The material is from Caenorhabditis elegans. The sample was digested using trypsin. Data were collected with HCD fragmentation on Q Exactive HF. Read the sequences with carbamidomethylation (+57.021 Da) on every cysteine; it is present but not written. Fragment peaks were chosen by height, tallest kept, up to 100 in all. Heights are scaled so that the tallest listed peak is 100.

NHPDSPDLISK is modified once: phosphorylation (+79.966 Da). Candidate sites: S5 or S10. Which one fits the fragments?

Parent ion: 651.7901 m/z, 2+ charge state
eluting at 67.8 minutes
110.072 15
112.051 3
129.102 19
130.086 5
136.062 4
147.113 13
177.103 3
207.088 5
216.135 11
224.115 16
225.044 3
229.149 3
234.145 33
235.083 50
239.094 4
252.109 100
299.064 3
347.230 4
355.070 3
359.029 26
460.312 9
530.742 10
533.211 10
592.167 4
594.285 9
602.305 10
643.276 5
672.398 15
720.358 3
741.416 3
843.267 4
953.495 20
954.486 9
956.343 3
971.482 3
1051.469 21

Site: S5. Peptide: NHPDS[Phospho]PDLISK. Compatible with y2 at 234.145, y4 at 460.312 and y6 at 672.398: S5. Not compatible: S10.

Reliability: firm, 99%
Ion assignments: 147.113 (y1), 234.145 (y2), 347.230 (y3), 460.312 (y4), 672.398 (y6), 1051.469 (y9), 252.109 (b2), 843.267 (b7), 956.343 (b8), 129.102 (y1-H2O), 130.086 (y1-NH3), 216.135 (y2-H2O), 741.416 (y7-H3PO4), 953.495 (y9-H3PO4), 235.083 (b2-NH3), 533.211 (b5-H3PO4), 224.115 (a2), 643.276 (precursor-NH3^2), 592.167 (int(PDS[Phospho]PD)), 110.072 (imm. H)